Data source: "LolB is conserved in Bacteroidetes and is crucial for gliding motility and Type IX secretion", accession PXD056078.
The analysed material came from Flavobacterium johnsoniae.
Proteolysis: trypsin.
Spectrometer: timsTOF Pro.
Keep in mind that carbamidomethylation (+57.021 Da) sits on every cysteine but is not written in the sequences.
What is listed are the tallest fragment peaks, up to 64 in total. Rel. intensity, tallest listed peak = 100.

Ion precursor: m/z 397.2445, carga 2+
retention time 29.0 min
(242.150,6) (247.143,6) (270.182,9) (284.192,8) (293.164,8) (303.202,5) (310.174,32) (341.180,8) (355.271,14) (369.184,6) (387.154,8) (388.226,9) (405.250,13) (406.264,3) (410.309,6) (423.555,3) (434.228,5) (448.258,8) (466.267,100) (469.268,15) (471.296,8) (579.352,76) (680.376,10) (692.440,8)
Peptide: TLLGVYK (98%)
Molecular formula: C38H64N8O10
Monoisotopic mass: 792.4745 Da
Mass error: -0.1 ppm
Bond coverage: 4 of 6
Precursor neutral mass: 792.474 Da
Peak annotations:
466.267	y4
579.352	y5
310.174	y2
270.182	LGV internal
692.440	y6
448.258	y4-H2O